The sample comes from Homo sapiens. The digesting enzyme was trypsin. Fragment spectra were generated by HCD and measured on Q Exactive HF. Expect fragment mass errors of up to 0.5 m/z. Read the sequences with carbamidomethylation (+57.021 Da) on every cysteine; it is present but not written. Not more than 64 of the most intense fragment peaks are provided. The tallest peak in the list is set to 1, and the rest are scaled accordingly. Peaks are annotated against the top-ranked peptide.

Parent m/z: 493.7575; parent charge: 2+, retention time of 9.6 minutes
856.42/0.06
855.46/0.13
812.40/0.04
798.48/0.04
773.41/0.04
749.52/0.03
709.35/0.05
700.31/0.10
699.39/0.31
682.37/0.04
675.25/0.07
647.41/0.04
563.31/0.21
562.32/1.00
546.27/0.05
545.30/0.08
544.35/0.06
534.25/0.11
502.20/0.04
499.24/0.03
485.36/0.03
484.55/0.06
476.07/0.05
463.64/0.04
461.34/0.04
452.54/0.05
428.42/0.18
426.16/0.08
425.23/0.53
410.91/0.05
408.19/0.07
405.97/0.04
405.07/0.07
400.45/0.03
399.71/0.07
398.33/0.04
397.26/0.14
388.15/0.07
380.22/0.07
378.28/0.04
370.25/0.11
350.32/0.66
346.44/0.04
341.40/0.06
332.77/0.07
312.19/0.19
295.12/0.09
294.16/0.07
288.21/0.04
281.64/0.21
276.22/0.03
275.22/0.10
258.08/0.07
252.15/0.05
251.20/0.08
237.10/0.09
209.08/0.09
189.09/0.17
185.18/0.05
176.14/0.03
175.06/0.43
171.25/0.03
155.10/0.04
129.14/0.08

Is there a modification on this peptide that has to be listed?
No reportable modification.

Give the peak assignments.
y1 +R (175.06), y2 +H (312.19), y4 +HL (562.32), y5 +H (699.39), y5++ (350.32), y6 +V (798.48), y6++ (399.71), y7 +G (855.46), y7++ (428.42), b2 +MG (189.09), b3 +V (288.21), b6 +HHL (675.25), b7 +H (812.40), y2-H2O (294.16), y2-NH3 (295.12), y4-NH3 (545.30), y5-NH3 (682.37), a5 (534.25), y4++ or b5++ (281.64), y3 or b4 (425.23), y4 iso1 (563.31), y5 iso1 (700.31), y7 iso1 (856.42)

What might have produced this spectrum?
MGVHHLHR
Est. probability: 0.99

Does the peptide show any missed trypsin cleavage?
Count: 0.

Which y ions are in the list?
y1, y2, y4, y5, y6 and y7.

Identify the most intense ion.
The ion at m/z 562.32 is y4, corresponding to the last 4 residues (HLHR), charge 1+.

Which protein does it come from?
Tight junction-associated protein 1 (TJAP1, Q5JTD0), residues 535 to 542.